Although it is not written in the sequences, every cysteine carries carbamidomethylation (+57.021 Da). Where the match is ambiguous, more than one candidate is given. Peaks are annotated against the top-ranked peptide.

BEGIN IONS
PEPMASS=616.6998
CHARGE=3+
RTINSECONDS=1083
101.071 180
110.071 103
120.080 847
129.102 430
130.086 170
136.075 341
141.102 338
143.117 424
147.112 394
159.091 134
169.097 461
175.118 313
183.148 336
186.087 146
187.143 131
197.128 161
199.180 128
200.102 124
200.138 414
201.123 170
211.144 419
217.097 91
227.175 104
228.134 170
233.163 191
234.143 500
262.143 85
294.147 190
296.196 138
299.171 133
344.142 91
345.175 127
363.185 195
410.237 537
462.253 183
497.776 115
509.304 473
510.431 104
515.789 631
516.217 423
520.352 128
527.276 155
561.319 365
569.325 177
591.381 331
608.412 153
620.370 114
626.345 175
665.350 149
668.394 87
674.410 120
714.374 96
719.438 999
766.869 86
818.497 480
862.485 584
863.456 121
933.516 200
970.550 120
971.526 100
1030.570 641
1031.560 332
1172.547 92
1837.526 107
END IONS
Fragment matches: 101.071 -> imm Q, 129.102 -> y1-H2O+, 130.086 -> y1-NH3+, 147.112 -> y1+, 197.128 -> b2+, 234.143 -> y2+, 299.171 -> int AQV, 345.175 -> y3-H2O+, 363.185 -> y3+, 410.237 -> int PIAQ, 462.253 -> y4+, 509.304 -> int PIAQV, 515.789 -> y10++, 520.352 -> b5+, 561.319 -> y5+, 569.325 -> int PASTLV, 591.381 -> b6+, 620.370 -> int PIPIAQ, 674.410 -> y6+, 719.438 -> b7+, 818.497 -> b8+, 862.485 -> y8+, 933.516 -> y9+, 1030.570 -> y10+
Proposed peptides:
* VPIPIAQVPASTLVVESK	firm, 99%
PTMs: none; Chemical formula: C85H146N20O25; Matched intensity: 50%; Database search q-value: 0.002; Protein match: Uncharacterized protein DDB_G0286393 (DDB_G0286393, Q54LV6); Position in protein: 135-152; Neutral mass: 1847.078 Da

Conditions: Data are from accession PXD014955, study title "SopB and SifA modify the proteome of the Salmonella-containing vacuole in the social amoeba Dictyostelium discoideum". The study's record names Dictyostelium discoideum and Salmonella enterica subsp. enterica serovar Typhimurium str. 14028S. Sample conditions: fraction: gel slice 7. Cleavage enzyme: trypsin. The instrument in this experiment was Q Exactive; ions were fragmented by HCD.